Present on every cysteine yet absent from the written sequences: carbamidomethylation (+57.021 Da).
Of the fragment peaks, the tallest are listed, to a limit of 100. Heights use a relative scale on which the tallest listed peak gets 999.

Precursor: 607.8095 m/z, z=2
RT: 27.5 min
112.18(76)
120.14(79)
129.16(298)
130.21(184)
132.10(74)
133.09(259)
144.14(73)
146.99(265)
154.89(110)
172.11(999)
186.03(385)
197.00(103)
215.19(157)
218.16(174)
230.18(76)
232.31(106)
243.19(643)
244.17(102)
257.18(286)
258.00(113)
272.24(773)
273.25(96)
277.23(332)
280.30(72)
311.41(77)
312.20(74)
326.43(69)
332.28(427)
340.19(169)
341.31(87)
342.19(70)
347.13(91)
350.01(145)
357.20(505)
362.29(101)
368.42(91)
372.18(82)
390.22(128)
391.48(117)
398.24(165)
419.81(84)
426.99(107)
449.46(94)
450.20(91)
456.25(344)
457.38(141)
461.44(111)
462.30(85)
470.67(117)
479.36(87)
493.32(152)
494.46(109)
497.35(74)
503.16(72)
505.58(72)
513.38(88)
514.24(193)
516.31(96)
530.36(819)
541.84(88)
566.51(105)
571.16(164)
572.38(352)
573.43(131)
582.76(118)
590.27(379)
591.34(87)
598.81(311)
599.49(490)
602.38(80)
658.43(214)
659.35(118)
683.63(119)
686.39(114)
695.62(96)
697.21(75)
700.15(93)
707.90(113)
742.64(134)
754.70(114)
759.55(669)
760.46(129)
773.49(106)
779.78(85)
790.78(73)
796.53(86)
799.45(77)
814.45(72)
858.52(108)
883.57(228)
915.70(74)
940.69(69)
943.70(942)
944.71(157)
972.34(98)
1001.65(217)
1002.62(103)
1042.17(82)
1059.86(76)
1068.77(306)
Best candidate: [Carbamyl]-GAANVTKPATQN, 0.90
Molecular formula: C49H83N17O19 | Monoisotopic mass: 1213.6051 Da | Precursor mass error: -0.5 ppm
Annotation: y1 at 133.09 | y3 at 362.29 | y5 at 530.36 | y6 at 658.43 | y7 at 759.55 | y8 at 858.52 | b2 at 172.11 | b3 at 243.19 | b4 at 357.20 | b5 at 456.25 | b4-NH3 at 340.19 | a2 at 144.14 | a3 at 215.19 | p-H2O 2+ at 598.81 | b5 iso1 at 457.38 | y6 iso1 at 659.35 | y7 iso1 at 760.46

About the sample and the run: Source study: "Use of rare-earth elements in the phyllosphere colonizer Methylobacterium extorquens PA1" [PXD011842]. The sample was obtained from Methylorubrum extorquens PA1. Recorded for this sample: strain: PA1; material: bacterial cells. The digestion used trypsin. Mass spectrometer Orbitrap Fusion, fragmentation HCD. The fragment scans are low resolution (about ±0.5 m/z).